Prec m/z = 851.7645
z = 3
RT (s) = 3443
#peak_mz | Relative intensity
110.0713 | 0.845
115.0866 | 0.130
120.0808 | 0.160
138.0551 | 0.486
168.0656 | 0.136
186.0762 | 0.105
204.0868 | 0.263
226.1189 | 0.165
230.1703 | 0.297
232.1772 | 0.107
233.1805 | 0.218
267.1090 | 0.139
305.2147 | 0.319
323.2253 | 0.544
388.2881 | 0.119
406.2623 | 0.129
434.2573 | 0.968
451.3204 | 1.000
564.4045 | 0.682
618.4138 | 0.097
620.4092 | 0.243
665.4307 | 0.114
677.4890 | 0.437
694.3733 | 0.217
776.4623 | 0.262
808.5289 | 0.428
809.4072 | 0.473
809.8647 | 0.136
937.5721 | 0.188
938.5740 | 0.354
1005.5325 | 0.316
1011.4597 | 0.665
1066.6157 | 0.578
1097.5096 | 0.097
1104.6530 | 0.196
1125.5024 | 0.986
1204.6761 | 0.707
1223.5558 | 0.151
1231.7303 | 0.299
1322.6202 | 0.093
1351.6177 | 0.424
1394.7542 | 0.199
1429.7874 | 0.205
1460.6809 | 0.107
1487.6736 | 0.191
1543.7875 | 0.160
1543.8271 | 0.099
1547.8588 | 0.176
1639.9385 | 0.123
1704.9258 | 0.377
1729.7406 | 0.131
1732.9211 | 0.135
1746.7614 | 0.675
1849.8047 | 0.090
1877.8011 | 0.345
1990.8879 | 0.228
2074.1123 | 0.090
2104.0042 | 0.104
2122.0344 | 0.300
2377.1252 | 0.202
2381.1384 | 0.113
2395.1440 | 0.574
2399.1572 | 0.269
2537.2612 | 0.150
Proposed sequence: [TMTpro]-EPYDSDNPQHEEMLLK[TMTpro]
Estimated probability: 0.99
Modified residues: a TMTpro tag on the N-terminus and a TMTpro tag on K16
Molecular formula: C99[13C]14H175N23[15N]4O37S
Calculated mass: 2552.2714 Da
Explained intensity: 44%
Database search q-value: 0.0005
From protein: ELMO domain containing 1 (Elmod1, A0A8I6GJG9)
Taxon: Rattus norvegicus
Observed mass: 2552.272 Da
Peak assignments:
| m/z | ion |
|---|---|
| 451.3204 | y1 |
| 1125.5024 | b7 |
| 434.2573 | b1 |
| 110.0713 | imm. H |
| 564.4045 | y2 |
| 1011.4597 | b6 |
| 1066.6157 | y6 |
| 809.4072 | b4 |
| 677.4890 | y3 |
| 808.5289 | y4 |
| 305.2147 | tag ion |
| 694.3733 | b3 |
| 1487.6736 | b10 |
| 937.5721 | y5 |
| 226.1189 | PQ internal |
| 267.1090 | HE internal |
| 406.2623 | a1 |
| 1097.5096 | a7 |

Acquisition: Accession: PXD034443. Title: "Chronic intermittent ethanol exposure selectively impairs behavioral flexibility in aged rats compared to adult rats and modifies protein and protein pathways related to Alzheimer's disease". Organism(s): Rattus norvegicus. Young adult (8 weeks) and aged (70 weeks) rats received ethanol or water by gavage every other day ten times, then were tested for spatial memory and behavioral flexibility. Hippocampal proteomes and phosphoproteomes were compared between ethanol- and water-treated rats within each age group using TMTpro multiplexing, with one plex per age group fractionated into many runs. Sample details: material: hippocampus; time: aged (70 weeks old at start); tmt mix: ethanol gavage and water gavage rats; fraction: 12. Digested with trypsin. Mass spectrometer used: Q Exactive HF.